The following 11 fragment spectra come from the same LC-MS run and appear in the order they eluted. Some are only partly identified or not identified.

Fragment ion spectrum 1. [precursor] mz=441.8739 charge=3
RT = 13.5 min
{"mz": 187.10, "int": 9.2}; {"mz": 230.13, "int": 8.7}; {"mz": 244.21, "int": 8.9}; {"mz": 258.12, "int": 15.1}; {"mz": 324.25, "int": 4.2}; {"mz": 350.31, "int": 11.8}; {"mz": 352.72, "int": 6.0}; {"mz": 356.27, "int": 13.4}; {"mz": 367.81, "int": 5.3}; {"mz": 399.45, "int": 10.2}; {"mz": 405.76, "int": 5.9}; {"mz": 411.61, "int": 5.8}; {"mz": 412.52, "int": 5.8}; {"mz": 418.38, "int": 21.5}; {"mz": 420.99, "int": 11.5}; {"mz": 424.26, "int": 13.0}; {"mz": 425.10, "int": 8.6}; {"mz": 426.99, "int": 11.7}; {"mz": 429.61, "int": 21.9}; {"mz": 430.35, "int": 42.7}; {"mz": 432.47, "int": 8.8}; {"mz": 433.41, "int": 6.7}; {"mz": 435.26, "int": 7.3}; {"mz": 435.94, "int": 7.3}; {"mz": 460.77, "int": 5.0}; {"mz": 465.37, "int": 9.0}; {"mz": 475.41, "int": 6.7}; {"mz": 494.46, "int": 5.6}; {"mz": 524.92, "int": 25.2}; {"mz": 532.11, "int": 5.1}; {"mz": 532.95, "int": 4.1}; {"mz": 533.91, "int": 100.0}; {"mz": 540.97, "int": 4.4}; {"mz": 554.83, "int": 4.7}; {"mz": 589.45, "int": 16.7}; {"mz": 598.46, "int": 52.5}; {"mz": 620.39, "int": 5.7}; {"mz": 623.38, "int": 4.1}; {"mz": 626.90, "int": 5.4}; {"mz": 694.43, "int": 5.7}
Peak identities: none made
First choice: no peptide assigned
Precursor neutral mass: 1322.600 Da

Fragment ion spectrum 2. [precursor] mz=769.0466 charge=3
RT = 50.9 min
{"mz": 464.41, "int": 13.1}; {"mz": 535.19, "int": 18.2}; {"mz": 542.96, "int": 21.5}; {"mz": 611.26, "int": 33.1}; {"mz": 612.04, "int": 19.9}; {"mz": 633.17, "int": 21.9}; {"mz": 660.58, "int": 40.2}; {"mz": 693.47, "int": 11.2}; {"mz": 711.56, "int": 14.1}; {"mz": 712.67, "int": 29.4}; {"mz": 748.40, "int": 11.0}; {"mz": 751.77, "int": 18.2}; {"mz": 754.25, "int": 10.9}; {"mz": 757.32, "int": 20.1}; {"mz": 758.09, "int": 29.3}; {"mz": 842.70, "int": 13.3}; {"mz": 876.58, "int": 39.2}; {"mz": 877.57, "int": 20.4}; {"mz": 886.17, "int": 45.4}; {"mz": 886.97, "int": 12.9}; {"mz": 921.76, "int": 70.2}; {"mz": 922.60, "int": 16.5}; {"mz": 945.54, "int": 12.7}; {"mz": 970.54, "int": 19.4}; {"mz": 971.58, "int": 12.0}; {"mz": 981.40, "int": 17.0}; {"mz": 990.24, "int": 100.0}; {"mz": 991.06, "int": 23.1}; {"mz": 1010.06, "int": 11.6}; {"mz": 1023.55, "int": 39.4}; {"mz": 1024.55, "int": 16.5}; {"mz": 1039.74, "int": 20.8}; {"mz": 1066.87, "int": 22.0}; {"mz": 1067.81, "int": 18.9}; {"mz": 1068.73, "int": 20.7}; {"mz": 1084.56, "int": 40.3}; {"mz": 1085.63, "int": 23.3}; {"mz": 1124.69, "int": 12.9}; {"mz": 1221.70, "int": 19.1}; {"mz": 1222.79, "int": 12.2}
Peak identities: 464.41: b4, 542.96: b10²⁺, 611.26: y10²⁺, 660.58: y17³⁺, 693.47: y18³⁺, 712.67: y19³⁺, 842.70: y14²⁺, 876.58: y7, 877.57: y7 isotope, 886.17: y15²⁺, 921.76: y16²⁺, 970.54: b9, 971.58: b9 isotope, 990.24: y17²⁺, 1023.55: y8, 1024.55: y8 isotope, 1039.74: y18²⁺, 1084.56: b10, 1085.63: b10 isotope, 1124.69: y9, 1221.70: y10, 1222.79: y10 isotope
First choice: [Carbamidomethyl]-IGVHASSFNNPTFTEEQNKK [more likely than not]
Precursor neutral mass: 2304.118 Da

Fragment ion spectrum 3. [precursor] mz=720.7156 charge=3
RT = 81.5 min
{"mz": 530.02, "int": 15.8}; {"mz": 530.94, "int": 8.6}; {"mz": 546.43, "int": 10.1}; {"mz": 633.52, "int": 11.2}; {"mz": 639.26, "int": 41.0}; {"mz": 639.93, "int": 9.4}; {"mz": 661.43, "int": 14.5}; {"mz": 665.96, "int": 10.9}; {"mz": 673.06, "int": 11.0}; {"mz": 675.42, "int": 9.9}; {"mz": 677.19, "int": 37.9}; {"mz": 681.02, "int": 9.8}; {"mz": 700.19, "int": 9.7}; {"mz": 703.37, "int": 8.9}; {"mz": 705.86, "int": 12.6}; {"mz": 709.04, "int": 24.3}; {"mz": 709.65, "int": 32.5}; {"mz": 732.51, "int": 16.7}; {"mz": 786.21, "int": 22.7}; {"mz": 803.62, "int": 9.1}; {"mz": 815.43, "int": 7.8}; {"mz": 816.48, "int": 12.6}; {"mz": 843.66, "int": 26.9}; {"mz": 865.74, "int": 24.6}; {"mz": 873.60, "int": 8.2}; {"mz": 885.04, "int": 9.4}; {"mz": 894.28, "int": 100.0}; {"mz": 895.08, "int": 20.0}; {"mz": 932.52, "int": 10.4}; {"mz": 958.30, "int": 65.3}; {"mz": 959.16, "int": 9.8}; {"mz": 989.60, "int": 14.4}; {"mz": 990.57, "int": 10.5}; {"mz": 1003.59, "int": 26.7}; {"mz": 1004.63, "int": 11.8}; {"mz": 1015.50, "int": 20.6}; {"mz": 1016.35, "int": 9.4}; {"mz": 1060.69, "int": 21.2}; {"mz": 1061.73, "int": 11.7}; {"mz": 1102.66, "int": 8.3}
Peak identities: 546.43: y4, 639.26: y17³⁺, 661.43: y5, 673.06: y12²⁺, 675.42: a6, 677.19: y18³⁺, 703.37: b6, 732.51: y6, 786.21: y14²⁺, 816.48: b7, 843.66: y15²⁺, 894.28: y16²⁺, 958.30: y17²⁺, 989.60: y8, 990.57: y8 isotope, 1060.69: y9, 1061.73: y9 isotope
First choice: MNKTDLINAVAEQADLTK[Carbamidomethyl]K [about even] / MNKTDLINAVAEQADLTKK[Carbamidomethyl] [less likely]
The doubt is over which residue is modified.
Precursor neutral mass: 2159.125 Da

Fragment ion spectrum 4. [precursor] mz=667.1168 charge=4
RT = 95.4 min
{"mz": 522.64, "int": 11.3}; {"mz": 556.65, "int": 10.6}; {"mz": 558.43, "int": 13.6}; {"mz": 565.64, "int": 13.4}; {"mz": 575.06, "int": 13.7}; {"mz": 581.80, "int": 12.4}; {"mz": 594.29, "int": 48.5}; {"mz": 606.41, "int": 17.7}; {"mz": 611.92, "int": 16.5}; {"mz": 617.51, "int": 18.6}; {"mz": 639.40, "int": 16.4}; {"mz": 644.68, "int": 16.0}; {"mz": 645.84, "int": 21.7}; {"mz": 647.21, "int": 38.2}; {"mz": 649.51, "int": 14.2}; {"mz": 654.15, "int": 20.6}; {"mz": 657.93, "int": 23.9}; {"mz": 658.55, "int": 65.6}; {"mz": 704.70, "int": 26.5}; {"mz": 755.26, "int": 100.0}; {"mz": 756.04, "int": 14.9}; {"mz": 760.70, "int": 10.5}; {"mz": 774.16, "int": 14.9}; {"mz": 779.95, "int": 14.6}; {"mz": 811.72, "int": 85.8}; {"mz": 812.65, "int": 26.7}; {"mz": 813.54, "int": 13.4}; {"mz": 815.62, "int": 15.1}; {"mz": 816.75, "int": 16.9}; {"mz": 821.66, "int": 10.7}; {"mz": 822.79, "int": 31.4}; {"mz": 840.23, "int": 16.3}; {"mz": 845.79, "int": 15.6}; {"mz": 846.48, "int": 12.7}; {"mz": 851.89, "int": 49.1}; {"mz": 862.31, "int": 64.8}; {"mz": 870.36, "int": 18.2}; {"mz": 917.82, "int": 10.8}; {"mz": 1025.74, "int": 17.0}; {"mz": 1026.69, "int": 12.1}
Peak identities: 704.70: y11²⁺, 755.26: y12²⁺, 779.95: y19³⁺, 811.72: y13²⁺, 822.79: y20³⁺, 851.89: y21³⁺, 862.31: y14²⁺
First choice: ISKEELDQTLTDLHK[Carbamidomethyl]ENLLLQK [less likely] / ISKEELDQTLTDLH[Carbamidomethyl]KENLLLQK [less likely] / ISKEELDQTLTDLHKE[Carbamidomethyl]NLLLQK [less likely] / ISKEELDQTLTDLHKENLLLQK[Carbamidomethyl] [less likely]
The doubt is over which residue is modified.
Precursor neutral mass: 2664.438 Da

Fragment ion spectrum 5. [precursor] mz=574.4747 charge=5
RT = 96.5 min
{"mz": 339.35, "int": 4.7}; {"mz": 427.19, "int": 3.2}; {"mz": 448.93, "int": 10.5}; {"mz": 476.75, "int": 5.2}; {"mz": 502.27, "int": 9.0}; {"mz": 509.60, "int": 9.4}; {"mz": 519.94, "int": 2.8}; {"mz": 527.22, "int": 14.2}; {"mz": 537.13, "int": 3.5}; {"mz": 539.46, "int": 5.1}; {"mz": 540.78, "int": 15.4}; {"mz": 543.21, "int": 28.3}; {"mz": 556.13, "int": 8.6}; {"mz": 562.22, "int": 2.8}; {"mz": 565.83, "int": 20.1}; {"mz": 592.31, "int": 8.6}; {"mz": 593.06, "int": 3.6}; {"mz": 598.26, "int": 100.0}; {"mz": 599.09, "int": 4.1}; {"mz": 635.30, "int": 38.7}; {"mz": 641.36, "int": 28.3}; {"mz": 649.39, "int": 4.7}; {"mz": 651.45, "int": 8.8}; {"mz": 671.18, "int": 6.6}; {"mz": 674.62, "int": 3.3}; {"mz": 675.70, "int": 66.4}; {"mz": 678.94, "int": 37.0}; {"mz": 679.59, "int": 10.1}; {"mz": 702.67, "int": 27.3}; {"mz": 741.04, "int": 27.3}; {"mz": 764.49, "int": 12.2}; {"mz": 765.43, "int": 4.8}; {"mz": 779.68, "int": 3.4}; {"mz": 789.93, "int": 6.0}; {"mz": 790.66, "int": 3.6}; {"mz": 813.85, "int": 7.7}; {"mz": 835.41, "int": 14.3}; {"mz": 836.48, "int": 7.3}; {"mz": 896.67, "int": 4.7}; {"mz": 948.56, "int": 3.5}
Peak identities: 339.35: y5²⁺, 427.19: y3, 502.27: b4, 565.83: y13³⁺, 598.26: y14³⁺, 641.36: y15³⁺, 649.39: b5, 678.94: y16³⁺, 702.67: y17³⁺, 741.04: y18³⁺, 764.49: b6, 765.43: b6 isotope, 779.68: y12²⁺, 835.41: b7, 836.48: b7 isotope, 896.67: y14²⁺, 948.56: b8
First choice: [Carbamidomethyl]-LPYAFDALEPHFDKETMEIHHDR [more likely than not]
Precursor neutral mass: 2867.337 Da

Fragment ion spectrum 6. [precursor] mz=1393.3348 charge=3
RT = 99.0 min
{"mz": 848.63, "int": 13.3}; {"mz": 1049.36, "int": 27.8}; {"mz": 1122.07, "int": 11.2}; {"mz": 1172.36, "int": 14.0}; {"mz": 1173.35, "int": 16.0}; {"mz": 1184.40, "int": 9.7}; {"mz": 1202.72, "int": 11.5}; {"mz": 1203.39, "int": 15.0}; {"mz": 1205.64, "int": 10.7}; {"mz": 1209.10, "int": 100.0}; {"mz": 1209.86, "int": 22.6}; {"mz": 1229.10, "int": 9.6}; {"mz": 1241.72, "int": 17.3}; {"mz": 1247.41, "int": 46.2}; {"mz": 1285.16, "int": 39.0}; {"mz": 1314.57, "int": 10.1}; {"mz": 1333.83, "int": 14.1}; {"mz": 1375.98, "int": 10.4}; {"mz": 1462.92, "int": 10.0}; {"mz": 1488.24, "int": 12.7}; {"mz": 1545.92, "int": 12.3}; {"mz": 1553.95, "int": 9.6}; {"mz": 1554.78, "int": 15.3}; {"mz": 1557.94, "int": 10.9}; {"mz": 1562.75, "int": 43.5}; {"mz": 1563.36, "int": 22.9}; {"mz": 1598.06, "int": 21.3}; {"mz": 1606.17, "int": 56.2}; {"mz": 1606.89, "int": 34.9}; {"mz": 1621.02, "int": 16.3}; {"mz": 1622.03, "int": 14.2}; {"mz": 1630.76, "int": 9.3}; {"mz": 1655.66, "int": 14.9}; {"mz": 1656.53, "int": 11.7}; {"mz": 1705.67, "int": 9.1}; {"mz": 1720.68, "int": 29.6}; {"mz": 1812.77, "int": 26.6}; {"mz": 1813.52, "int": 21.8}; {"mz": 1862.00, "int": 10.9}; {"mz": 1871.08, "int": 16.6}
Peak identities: 848.63: y7, 1049.36: y20-H2O²⁺, 1122.07: y21²⁺, 1205.64: y11, 1209.10: y34³⁺, 1229.10: y23²⁺, 1247.41: y35³⁺, 1333.83: y12, 1462.92: y13, 1553.95: y29-H2O²⁺, 1562.75: y29²⁺, 1606.17: y30²⁺, 1621.02: y15, 1622.03: y15 isotope, 1720.68: y32²⁺
First choice: YYINGKEVSPEELAQLTQQGGN[Deamidated]HSAEQSAQAFQQAAQR [about even] / YYINGKEVSPEELAQLTQQ[Deamidated]GGNHSAEQSAQAFQQAAQR [less likely] / YYINGKEVSPEELAQLTQ[Deamidated]QGGNHSAEQSAQAFQQAAQR [less likely] / YYINGKEVSPEELAQLTQQGGNHSAEQ[Deamidated]SAQAFQQAAQR [less likely]
The doubt is over which residue is modified.
Precursor neutral mass: 4176.983 Da

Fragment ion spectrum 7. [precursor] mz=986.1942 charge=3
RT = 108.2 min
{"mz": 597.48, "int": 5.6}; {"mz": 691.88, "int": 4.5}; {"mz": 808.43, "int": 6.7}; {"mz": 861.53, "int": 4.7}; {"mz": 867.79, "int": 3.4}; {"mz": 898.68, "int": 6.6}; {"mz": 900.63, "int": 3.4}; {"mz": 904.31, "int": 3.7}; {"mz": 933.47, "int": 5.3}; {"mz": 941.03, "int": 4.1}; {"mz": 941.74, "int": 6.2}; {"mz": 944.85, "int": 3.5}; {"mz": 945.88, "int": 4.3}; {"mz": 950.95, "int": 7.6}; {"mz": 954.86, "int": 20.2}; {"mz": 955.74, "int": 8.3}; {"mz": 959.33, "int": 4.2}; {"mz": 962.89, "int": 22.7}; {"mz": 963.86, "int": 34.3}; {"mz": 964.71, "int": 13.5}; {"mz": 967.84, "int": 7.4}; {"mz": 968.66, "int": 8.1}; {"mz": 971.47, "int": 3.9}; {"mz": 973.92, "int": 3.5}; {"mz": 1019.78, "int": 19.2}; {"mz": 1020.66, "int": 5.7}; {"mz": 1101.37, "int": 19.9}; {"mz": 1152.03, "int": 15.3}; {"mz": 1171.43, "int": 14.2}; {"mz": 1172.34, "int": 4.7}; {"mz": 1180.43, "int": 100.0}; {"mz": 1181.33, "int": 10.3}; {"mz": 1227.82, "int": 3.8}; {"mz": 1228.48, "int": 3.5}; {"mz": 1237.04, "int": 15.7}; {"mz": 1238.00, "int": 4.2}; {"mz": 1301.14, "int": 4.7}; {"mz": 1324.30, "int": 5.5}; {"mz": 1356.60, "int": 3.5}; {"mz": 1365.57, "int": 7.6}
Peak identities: none made
First choice: not identified
Precursor neutral mass: 2955.561 Da

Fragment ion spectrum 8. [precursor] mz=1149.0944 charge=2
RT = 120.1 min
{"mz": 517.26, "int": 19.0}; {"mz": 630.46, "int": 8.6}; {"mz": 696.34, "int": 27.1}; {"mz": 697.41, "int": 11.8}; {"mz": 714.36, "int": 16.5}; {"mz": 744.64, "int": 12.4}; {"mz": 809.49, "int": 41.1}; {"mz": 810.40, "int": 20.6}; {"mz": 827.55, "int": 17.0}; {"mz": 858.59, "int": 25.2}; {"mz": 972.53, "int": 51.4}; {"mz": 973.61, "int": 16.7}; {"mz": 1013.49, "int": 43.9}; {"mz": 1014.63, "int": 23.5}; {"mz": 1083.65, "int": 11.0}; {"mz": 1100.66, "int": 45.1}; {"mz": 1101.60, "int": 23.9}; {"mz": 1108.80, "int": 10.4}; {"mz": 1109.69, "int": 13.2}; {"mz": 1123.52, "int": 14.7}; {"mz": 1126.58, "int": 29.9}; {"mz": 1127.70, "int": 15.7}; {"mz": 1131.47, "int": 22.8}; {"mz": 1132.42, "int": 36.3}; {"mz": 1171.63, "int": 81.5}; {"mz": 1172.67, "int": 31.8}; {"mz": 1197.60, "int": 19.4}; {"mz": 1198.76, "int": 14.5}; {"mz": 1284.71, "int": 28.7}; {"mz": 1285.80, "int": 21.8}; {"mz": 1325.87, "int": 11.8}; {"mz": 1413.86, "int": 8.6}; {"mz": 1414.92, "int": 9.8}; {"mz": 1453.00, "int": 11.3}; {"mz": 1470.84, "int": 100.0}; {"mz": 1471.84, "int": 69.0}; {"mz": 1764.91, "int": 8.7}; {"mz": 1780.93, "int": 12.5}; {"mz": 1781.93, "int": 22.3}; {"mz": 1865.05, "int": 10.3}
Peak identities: 517.26: y4, 630.46: y5, 696.34: b6-H2O, 714.36: b6, 744.64: y6, 809.49: b7-H2O, 827.55: b7, 858.59: y7, 972.53: y8, 973.61: y8 isotope, 1013.49: b9, 1014.63: b9 isotope, 1083.65: y9-NH3, 1100.66: y9, 1101.60: y9 isotope, 1126.58: b10, 1127.70: b10 isotope, 1171.63: y10, 1172.67: y10 isotope, 1197.60: b11, 1198.76: b11 isotope, 1284.71: y11, 1285.80: y11 isotope, 1413.86: y12, 1470.84: y13, 1471.84: y13 isotope, 1780.93: b16, 1781.93: y16-NH3
First choice: [Carbamidomethyl]-VDLNNTIGEIAQNNNLTQLR [about even] / VD[Carbamidomethyl]LNNTIGEIAQNNNLTQLR [less likely]
The doubt is over which residue is modified.
Precursor neutral mass: 2296.174 Da

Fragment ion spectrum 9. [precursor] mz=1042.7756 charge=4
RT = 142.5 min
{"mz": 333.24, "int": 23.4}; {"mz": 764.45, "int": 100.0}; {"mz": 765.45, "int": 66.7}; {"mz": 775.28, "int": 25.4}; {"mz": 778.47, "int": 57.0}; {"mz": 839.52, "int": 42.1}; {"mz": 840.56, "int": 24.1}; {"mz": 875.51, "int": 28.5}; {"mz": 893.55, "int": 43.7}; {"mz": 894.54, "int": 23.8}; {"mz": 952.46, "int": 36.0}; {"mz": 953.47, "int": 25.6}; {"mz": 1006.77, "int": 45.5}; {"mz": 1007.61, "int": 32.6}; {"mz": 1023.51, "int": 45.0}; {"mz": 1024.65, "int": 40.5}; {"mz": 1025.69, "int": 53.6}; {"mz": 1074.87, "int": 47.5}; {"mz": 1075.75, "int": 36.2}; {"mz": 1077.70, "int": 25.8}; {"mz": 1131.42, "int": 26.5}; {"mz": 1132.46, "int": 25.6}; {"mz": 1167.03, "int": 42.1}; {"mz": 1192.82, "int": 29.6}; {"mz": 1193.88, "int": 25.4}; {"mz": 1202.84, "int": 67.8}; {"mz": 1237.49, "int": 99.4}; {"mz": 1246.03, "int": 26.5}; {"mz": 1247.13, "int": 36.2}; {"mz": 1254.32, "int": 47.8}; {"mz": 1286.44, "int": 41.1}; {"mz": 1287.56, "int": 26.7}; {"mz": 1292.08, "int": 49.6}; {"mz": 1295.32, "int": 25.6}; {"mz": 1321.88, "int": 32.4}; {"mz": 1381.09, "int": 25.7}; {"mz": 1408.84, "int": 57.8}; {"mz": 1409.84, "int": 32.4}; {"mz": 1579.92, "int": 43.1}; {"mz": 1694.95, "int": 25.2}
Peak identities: none made
First choice: unassigned
Precursor neutral mass: 4167.073 Da

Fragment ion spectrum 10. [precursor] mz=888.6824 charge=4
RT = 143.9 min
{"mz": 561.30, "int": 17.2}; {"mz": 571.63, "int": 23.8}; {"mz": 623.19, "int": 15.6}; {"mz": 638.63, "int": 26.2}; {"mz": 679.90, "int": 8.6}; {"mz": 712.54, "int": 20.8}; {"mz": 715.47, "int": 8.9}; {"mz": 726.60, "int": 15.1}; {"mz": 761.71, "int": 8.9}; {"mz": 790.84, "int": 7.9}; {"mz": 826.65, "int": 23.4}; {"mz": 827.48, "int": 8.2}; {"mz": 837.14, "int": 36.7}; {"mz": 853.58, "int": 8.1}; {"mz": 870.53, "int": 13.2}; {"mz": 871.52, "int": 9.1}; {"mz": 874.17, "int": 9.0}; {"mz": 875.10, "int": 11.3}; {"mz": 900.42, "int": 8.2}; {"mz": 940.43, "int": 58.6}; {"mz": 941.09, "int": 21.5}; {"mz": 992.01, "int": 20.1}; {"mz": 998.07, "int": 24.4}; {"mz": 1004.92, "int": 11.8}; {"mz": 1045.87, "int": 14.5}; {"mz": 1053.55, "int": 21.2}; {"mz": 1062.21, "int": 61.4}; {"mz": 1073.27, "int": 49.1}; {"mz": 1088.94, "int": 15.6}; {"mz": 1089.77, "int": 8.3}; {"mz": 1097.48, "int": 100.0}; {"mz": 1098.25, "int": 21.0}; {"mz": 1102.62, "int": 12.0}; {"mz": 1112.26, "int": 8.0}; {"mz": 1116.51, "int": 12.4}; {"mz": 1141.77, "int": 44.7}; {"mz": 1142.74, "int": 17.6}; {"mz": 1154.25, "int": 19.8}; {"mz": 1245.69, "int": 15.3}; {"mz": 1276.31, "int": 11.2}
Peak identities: 561.30: b4, 679.90: b11²⁺, 715.47: b12²⁺, 790.84: y13²⁺, 826.65: y14²⁺, 837.14: b14²⁺, 900.42: b7, 940.43: y16²⁺, 998.07: y26³⁺, 1004.92: y17²⁺, 1062.21: y18²⁺, 1097.48: y19²⁺, 1116.51: b9, 1154.25: y20²⁺, 1245.69: b10, 1276.31: y22²⁺
First choice: [Carbamidomethyl]-FKEVPELTDEIANELDAEANTVDEYKENLR [less likely] / FK[Carbamidomethyl]EVPELTDEIANELDAEANTVDEYKENLR [less likely]
The doubt is over which residue is modified.
Precursor neutral mass: 3550.700 Da

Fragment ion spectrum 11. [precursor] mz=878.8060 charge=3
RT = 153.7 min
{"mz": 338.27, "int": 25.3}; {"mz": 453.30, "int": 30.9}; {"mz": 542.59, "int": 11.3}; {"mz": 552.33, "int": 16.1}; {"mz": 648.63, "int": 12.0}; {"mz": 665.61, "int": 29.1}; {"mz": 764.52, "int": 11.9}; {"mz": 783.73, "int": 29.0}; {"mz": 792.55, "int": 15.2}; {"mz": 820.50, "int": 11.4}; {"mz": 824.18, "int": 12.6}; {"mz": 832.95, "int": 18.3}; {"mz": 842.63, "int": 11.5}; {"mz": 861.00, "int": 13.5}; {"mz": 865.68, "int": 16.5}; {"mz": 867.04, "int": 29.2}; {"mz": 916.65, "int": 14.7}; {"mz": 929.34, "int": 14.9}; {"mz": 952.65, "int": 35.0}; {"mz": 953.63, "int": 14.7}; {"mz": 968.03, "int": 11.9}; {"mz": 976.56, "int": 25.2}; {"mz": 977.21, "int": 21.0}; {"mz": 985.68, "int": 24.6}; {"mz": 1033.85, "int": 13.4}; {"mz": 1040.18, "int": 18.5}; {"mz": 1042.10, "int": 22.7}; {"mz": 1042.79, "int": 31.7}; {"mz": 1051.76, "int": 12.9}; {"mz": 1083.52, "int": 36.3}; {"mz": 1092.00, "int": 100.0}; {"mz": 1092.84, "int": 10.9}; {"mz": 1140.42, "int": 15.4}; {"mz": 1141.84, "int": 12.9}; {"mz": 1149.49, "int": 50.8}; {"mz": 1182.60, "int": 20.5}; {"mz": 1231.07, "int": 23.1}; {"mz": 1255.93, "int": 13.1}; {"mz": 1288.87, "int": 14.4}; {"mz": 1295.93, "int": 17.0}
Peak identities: 338.27: y2, 453.30: y3, 542.59: b9²⁺, 552.33: y4, 648.63: b11²⁺, 665.61: y5, 764.52: y6, 783.73: b14-H2O²⁺, 792.55: b14²⁺, 865.68: y7, 952.65: y8, 953.63: y8 isotope, 976.56: b18-H2O²⁺, 985.68: b18²⁺, 1042.10: b19²⁺, 1051.76: y9, 1083.52: b9, 1092.00: b20²⁺, 1140.42: b21-H2O²⁺, 1149.49: b21²⁺, 1182.60: b10, 1231.07: b22²⁺, 1295.93: b11
First choice: [Carbamidomethyl]-KQLVDEIAEVLSNSVSTVIVDYR [less likely] / K[Carbamidomethyl]QLVDEIAEVLSNSVSTVIVDYR [less likely] / KQLVD[Carbamidomethyl]EIAEVLSNSVSTVIVDYR [less likely] / KQLVDE[Carbamidomethyl]IAEVLSNSVSTVIVDYR [less likely]
The doubt is over which residue is modified.
Precursor neutral mass: 2633.396 Da

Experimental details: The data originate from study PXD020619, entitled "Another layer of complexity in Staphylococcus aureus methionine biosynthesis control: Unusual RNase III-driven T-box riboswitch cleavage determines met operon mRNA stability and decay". Sample: Staphylococcus aureus subsp. aureus str. Newman. Peptides were produced with trypsin as the protease. Peptide fragmentation: CID. Fragment m/z values are accurate only to about 0.5.